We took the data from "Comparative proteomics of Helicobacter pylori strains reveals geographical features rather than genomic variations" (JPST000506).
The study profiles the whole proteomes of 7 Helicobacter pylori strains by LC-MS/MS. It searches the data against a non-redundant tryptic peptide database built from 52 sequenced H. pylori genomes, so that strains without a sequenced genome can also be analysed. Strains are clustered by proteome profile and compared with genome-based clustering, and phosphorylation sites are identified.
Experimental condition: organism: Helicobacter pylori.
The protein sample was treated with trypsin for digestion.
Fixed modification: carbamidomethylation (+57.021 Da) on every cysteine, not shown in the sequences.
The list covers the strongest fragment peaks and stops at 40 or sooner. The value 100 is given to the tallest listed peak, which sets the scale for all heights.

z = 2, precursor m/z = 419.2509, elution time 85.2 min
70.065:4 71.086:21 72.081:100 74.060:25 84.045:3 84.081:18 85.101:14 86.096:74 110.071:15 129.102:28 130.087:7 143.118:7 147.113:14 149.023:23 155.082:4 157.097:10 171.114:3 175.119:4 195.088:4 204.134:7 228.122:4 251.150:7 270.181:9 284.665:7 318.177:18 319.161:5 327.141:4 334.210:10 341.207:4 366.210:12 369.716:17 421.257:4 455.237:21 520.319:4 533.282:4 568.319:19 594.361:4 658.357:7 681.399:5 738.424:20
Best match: VGILHGNK
Conf.: 99%
Runners-up: n/a
Monoisotopic mass: 836.4868 Da
Mass error: +0.5 ppm
Intensity explained: 74%
Bonds covered: 6 of 7
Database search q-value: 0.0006
Protein: Tryptophan synthase beta chain (trpB, P56142)
Position in protein: 274-281
Organism: Helicobacter pylori
Order not shown by the fragments: G6-N7
Labelled peaks:
- imm. V, 72.081
- imm. K-NH3, 84.081
- imm. L/I, 86.096
- imm. H, 110.071
- a2, 129.102
- y1-NH3, 130.087
- int(GI-CO), 143.118
- y1, 147.113
- b2, 157.097
- int(GI), 171.114
- int(HG), 195.088
- y4++, 228.122
- int(LH), 251.150
- b3, 270.181
- y5++, 284.665
- y3, 318.177
- y6++, 341.207
- y7++, 369.716
- int(GILH), 421.257
- y4, 455.237
- b5, 520.319
- y5, 568.319
- y6, 681.399
- y7, 738.424